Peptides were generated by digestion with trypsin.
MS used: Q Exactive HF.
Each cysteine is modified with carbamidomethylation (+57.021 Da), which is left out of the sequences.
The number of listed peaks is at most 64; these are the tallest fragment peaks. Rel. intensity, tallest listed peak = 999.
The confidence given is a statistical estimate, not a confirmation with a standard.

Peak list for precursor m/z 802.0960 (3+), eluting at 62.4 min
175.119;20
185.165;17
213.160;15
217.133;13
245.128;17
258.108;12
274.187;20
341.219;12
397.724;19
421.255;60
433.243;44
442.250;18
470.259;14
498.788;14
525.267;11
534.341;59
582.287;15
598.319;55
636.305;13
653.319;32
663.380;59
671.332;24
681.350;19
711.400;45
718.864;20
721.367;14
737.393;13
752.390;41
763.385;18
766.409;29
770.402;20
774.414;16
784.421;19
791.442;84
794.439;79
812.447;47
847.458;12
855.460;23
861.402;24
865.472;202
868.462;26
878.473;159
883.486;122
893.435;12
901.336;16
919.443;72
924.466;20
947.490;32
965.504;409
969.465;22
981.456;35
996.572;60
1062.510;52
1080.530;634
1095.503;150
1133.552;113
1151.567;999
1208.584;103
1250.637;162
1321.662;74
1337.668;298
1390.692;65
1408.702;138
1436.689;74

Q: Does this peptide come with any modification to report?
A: No modifications to list.

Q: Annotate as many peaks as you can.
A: y1 at 175.119, a2 at 185.165, b2 at 213.160, internal QE at 258.108, y2 at 274.187, b3 at 341.219, y3 at 421.255, b4 at 470.259, y4 at 534.341, b6 at 598.319, y5 at 663.380, b7 at 711.400, y14-H2O++ at 752.390, y6-NH3 at 774.414, y6 at 791.442, b8-H2O at 794.439, b8 at 812.447, b9-H2O at 865.472, y7 at 878.473, b9 at 883.486, y8-H2O at 947.490, y8 at 965.504, b10 at 996.572, y9-H2O at 1062.510, y9 at 1080.530, y10-H2O at 1133.552, y10 at 1151.567, y11 at 1250.637, y12 at 1337.668, y13-H2O at 1390.692, y13 at 1408.702

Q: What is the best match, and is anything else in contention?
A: IVQEGALTALASVADSSQELFVR
Match confidence: very high

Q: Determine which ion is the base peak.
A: m/z 1151.567 = y10; the last 10 residues (ADSSQELFVR), charge 1+.